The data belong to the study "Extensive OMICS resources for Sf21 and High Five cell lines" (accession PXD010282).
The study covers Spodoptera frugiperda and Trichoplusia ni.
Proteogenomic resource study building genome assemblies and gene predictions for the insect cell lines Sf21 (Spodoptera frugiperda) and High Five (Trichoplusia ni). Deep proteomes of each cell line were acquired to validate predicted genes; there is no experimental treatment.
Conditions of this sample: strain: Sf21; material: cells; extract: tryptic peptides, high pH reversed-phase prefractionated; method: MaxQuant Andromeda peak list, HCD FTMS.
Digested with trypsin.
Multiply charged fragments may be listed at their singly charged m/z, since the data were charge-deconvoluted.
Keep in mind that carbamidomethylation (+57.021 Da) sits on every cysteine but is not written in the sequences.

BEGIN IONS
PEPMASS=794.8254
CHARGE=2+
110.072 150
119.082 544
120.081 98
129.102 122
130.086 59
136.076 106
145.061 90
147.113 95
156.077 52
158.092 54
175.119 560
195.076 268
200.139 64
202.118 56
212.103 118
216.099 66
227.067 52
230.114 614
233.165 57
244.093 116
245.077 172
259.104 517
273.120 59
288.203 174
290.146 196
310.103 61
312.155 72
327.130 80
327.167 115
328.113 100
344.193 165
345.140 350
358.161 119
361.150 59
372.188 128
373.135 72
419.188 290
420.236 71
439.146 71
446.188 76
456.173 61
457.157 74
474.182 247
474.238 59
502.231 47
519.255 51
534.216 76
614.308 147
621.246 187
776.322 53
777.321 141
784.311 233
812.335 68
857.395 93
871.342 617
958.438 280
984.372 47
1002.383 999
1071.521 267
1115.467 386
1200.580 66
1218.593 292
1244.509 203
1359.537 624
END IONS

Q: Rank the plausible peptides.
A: TQDEIMSYSDEDR
Confidence in the match: 99%
Could also be: nothing close

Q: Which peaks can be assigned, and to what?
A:
y1 175.119
y2 290.146
y3 419.188
y4 534.216
y5 621.246
y6 784.311
y7 871.342
y8 1002.383
y9 1115.467
y10 1244.509
y11 1359.537
b2 230.114
b3 345.140
b4 474.182
y1-NH3 158.092
y2-NH3 273.120
y8-H2O 984.372
b2-H2O 212.103
b3-H2O 327.130
b3-NH3 328.113
b4-H2O 456.173
b4-NH3 457.157
a2 202.118
a4 446.188
QD-CO internal 216.099
DE-H2O internal 227.067
QD internal 244.093
DE internal 245.077
DEI internal 358.161
QDE internal 373.135
immonium Y 136.076

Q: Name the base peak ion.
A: The identity of the m/z 1002.383 peak is y8: the last 8 residues (MSYSDEDR), charge 1+.